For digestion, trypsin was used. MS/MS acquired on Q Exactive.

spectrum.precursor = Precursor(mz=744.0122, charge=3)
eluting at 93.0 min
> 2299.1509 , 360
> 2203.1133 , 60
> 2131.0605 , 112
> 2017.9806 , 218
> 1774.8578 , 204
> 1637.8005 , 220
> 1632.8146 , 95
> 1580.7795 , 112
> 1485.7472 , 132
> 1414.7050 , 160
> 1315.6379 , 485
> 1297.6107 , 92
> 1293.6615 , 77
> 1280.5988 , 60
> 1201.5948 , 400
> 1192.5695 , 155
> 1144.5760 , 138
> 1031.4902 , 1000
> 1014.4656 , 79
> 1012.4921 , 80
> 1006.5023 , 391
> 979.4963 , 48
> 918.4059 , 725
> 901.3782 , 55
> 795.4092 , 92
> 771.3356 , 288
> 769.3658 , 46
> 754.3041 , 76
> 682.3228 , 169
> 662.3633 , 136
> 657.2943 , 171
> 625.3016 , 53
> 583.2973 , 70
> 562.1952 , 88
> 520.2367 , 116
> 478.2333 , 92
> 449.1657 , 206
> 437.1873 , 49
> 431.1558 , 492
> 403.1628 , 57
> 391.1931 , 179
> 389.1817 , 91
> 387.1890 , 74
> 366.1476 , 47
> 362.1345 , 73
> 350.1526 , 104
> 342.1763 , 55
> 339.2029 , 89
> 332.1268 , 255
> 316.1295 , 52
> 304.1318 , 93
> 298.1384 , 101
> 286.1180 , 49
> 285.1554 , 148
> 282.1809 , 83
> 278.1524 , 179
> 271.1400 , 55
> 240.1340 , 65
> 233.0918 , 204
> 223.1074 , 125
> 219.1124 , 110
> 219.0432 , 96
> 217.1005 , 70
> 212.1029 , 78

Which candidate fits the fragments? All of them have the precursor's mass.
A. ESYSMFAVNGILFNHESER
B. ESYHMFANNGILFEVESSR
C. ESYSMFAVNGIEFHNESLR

A; ESYSMFAVNGILFNHESER. Matching b and y ions: 12 for A, 1 for B and 7 for C.

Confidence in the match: very high
Peak annotations:
ion	m/z
int FA	219.1124
int VNG	271.1400
int AVN	285.1554
int AVNG	342.1763
int MFA	350.1526
b3-H2O	362.1345
int SMF	366.1476
y3	391.1931
int SMFA	437.1873
b4-H2O	449.1657
y4	520.2367
y5	657.2943
y6-NH3	754.3041
y6	771.3356
y7-NH3	901.3782
y7	918.4059
y8-NH3	1014.4656
y8	1031.4902
y9	1144.5760
y10	1201.5948
y11	1315.6379
y12	1414.7050
y13	1485.7472
y14	1632.8146
Probably co-isolated: TGIDCLAPALGSVHGPYKGEPNLGFAEMK/4 at m/z 743.87, with y2 278.1524, b4 387.1890, y4 478.2333, y5 625.3016, y6 682.3228, y7 795.4092, y9 1006.5023, y11 1192.5695, y14 1580.7795, y15 1637.8005, y16 1774.8578, y19 2017.9806, y20 2131.0605, y22 2299.1509